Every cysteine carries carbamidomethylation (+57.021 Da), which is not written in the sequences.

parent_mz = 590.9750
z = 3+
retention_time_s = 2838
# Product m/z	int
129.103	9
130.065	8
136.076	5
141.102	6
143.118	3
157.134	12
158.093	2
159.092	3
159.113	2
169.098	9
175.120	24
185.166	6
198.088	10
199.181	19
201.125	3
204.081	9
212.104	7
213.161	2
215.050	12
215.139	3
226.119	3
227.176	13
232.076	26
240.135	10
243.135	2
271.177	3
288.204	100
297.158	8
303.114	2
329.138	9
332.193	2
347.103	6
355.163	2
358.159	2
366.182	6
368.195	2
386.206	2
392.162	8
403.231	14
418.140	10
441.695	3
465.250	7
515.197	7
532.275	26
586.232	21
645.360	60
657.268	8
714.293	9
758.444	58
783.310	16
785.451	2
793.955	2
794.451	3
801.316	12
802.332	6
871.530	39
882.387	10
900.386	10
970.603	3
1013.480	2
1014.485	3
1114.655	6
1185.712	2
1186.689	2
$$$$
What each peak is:
- 175.120: y1 +R
- 288.204: y2 +L
- 403.231: y3 +N[Deamidated]
- 532.275: y4 +E
- 645.360: y5 +L
- 758.444: y6 +L
- 871.530: y7 +I
- 970.603: y8 +V
- 1114.655: y10 +GS
- 232.076: b2 +AC
- 303.114: b3 +A
- 418.140: b4 +D
- 515.197: b5 +P
- 586.232: b6 +A
- 657.268: b7 +A
- 714.293: b8 +G
- 801.316: b9 +S
- 900.386: b10 +V
- 1013.480: b11 +I
- 158.093: y1-NH3
- 271.177: y2-NH3
- 386.206: y3-NH3
- 783.310: b9-H2O
- 882.387: b10-H2O
- 204.081: a2
- 141.102: int(PA-CO)
- 169.098: int(PA)
- 185.166: int(VI-CO)
- 199.181: int(IL-CO)
- 213.161: int(VI)
- 215.139: int(LE-CO)
- 227.176: int(IL)
- 240.135: int(PAA)
- 243.135: int(LE)
- 297.158: int(PAAG)
- 347.103: int(CAD)
- 355.163: int(ADPA)
What it could be:
1) ACADPAAGSVILLEN[Deamidated]LR [0.99]
Modified residues: deamidation on N15
Elemental formula: C75H127N21O26S
Precursor mass error: +2.8 ppm
Bonds covered: 15 of 16
Order not fixed by the main ion series: A1-C2

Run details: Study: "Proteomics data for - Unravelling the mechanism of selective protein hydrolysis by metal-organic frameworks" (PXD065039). Sample: Bos taurus. The study asks how the zirconium metal-organic framework UiO-66 selectively hydrolyses whole proteins. Purified proteins (bovine cytochrome c and hemoglobin, horse myoglobin) were incubated with UiO-66 and the resulting peptides were analysed by LC-MS/MS and compared with molecular docking to find the cleavage sites. Sample details: material: purified myoglobin; treatment: UiO-66 hydrolysis. The protein sample was treated with trypsin for digestion. Instrument | Q Exactive HF.